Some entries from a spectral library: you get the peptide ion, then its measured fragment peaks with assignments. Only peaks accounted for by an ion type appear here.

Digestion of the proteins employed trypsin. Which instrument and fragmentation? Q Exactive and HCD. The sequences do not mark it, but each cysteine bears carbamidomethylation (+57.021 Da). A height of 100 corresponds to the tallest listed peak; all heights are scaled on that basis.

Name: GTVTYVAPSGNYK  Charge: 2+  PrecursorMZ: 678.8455
129.103 9 y1-H2O
136.076 6 imm Y
159.077 7 b2
201.124 11 TV internal
237.123 11 TY-CO internal
240.135 27 b3-H2O
258.144 6 b3
265.118 14 TY internal
341.182 17 b4-H2O
356.158 15 PSGN internal
359.193 14 b4
504.241 8 b5-H2O
519.221 13 PSGNY internal
522.252 7 b5
568.264 7 y5
648.298 13 y6-NH3
665.325 100 y6
736.365 78 y7
835.436 39 y8
998.484 19 y9
1099.532 18 y10
Certainty: 99%

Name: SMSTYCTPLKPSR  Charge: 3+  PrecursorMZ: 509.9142
104.053 12 imm M
133.044 7 imm C(cam)
136.076 68 imm Y
175.120 10 y1
191.085 83 a2
219.080 20 b2
324.102 9 YC internal
339.240 12 PLK internal
349.223 24 y6++
359.203 37 y3
479.762 13 y8++
487.297 19 y4
561.293 21 y9++
600.381 15 y5
655.330 30 y11++
697.437 100 y6
798.479 31 y7
958.518 40 y8
1121.569 14 y9
Certainty: 99%

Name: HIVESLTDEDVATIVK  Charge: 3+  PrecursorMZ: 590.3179
102.055 32 imm E
110.072 58 imm H
129.102 27 y1-H2O
130.086 22 y1-NH3
147.113 45 y1
185.164 16 IV-CO internal
189.088 10 ES-CO internal
199.072 15 ES-H2O internal
213.160 10 IV internal
215.138 18 LT internal
217.082 52 ES internal
223.156 67 a2
245.078 47 DE internal
246.182 41 y2
251.150 81 b2
268.166 23 ATI-H2O internal
272.161 13 VAT internal
286.175 11 ATI internal
332.208 22 b3-H2O
350.219 33 b3
359.266 21 y3
360.103 33 DED internal
381.710 11 b7-H2O++
387.188 12 DVAT internal
390.713 12 b7++
460.314 45 y4
479.264 35 b4
531.349 77 y5
548.283 67 b5-H2O
566.295 100 b5
630.419 38 y6
651.381 14 a6
661.371 42 b6-H2O
679.374 40 b6
745.449 62 y7
762.413 16 b7-H2O
780.422 13 b7
856.467 18 y8-H2O
874.496 36 y8
895.441 25 b8
989.517 38 y9
1090.548 14 y10
1139.510 25 b10
Certainty: 99%

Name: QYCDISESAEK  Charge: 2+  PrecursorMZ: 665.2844
101.071 13 a1
129.102 31 y1-H2O
130.086 27 y1-NH3
133.044 56 imm C(cam)
136.076 27 imm Y
147.113 34 y1
201.123 13 IS internal
258.146 18 y2-H2O
264.134 30 a2
275.103 43 b2-NH3
276.065 41 CD internal
276.156 24 y2
347.193 20 y3
434.157 11 b3-H2O
434.224 45 y4
435.133 29 b3-NH3
549.173 23 b4-H2O
550.164 27 b4-NH3
650.299 100 y6
656.277 50 prec-H2O++
662.264 23 b5-H2O
763.379 39 y7
878.400 47 y8
1038.434 47 y9
Certainty: 99%